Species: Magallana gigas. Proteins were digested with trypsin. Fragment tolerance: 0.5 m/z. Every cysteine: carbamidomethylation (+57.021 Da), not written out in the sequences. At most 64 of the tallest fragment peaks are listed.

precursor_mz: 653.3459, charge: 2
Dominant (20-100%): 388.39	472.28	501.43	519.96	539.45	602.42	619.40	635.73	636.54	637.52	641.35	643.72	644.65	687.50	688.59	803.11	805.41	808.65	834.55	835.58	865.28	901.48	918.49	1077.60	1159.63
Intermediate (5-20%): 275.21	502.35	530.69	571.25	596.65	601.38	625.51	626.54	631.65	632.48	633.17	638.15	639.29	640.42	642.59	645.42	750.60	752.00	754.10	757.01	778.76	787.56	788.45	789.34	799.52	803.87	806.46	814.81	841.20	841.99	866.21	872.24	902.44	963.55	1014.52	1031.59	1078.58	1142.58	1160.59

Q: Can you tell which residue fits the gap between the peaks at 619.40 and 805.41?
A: The observed gap, 186.01, agrees with the residue mass of tryptophan (W), 186.08.

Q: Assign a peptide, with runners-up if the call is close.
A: LDNEFWLLQK
Probability correct: 99%

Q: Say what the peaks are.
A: {"275.21": "y2", "388.39": "y3", "501.43": "y4", "687.50": "y5", "834.55": "y6", "963.55": "y7", "1077.60": "y8", "539.45": "y8^2+", "472.28": "b4", "619.40": "b5", "805.41": "b6", "918.49": "b7", "1031.59": "b8", "1159.63": "b9", "601.38": "b5-H2O", "788.45": "b6-NH3", "901.48": "b7-NH3", "1014.52": "b8-NH3", "1142.58": "b9-NH3", "644.65": "parent-H2O^2+", "502.35": "y4 isotope", "688.59": "y5 isotope", "789.34": "b6-NH3 isotope", "806.46": "b6 isotope", "835.58": "y6 isotope", "902.44": "b7-NH3 isotope", "1078.58": "y8 isotope", "1160.59": "b9 isotope"}

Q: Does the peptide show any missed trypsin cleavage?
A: No.

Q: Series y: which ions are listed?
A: y2, y3, y4, y5, y6, y7 and y8.

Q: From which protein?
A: Transmembrane protein 143 (A0A8W8JR26), residues 161 to 170; the same sequence is also encoded elsewhere (other genes: 2).